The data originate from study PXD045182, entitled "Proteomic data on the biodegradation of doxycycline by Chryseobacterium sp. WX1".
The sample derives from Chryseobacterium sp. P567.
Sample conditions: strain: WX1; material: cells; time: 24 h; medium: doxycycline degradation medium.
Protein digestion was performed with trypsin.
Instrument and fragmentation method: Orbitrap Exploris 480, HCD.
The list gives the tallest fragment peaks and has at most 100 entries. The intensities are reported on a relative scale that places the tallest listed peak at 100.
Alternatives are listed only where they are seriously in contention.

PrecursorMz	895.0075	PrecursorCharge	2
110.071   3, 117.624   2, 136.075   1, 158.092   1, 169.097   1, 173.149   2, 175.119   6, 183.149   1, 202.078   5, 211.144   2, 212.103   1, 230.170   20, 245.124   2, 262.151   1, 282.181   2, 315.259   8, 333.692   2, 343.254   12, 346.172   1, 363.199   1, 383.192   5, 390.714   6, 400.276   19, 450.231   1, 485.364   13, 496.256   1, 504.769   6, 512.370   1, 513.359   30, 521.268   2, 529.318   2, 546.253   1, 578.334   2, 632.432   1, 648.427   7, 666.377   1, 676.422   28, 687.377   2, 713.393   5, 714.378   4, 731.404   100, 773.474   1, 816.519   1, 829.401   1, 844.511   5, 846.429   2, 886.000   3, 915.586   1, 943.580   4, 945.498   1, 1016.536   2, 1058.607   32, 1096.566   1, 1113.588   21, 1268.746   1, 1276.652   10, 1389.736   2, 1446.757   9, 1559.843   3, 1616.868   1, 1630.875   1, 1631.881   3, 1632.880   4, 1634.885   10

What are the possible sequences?
[+229.1629]-LGIYPAVDPLASTSR (0.99)

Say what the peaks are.
731.404 y7
1058.607 b8
513.359 b3
676.422 b4
1113.588 y11
230.170 intact tag
400.276 b2
485.364 a3
343.254 b1
1276.652 y12
1446.757 y14
315.259 a1
648.427 a4
175.119 y1
713.393 y7-H2O
844.511 b6
383.192 internal PAVD
943.580 b7
714.378 y7-NH3
886.000 prec-H2O²⁺
282.181 internal PLA
521.268 y5
846.429 y8
1389.736 y13
1016.536 y10
245.124 y2-NH3
211.144 internal PL
136.075 immonium Y
158.092 y1-NH3
915.586 a7
450.231 y4
183.149 internal PL-CO
262.151 y2
169.097 internal PA
346.172 y3-NH3
945.498 y9
363.199 y3
1096.566 y11-NH3
773.474 b5
816.519 a6
829.401 y8-NH3
1268.746 b10